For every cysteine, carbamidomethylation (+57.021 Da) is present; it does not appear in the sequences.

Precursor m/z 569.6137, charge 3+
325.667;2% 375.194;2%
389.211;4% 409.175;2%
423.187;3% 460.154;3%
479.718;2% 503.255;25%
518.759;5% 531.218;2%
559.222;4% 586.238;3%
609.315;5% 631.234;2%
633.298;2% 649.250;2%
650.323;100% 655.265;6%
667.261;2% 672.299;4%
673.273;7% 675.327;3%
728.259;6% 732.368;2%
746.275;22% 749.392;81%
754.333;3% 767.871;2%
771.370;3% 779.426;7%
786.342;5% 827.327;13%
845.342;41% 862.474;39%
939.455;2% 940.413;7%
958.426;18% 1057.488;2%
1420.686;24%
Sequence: ATNPSDCVLVFNDVR (0.99)
Modified residues: only the fixed ones; Formula: C72H115N21O25S; Calculated monoisotopic mass: 1705.8094 Da; Mass error: +5.8 ppm; Intensity explained: 86%; Bond coverage: 9 of 14; Source protein: Elicitin (ELI025, A0A0E4BYN6); Residues: 85-99
Fragment matches:
  389.21 y3
  503.26 y4
  650.32 y5
  325.67 y5++
  749.39 y6
  375.19 y6++
  862.47 y7
  1420.69 y12
  767.87 y13++
  586.24 b6
  746.28 b7
  845.34 b8
  958.43 b9
  1057.49 b10
  633.30 y5-NH3
  732.37 y6-NH3
  728.26 b7-H2O
  827.33 b8-H2O
  940.41 b9-H2O
  672.30 internal-PSDCVL

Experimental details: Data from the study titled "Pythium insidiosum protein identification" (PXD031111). The sample material stems from Pythium sp. PV So7. Enzyme used for proteolysis: trypsin. MS/MS acquired on Bruker Daltonics micrOTOF series.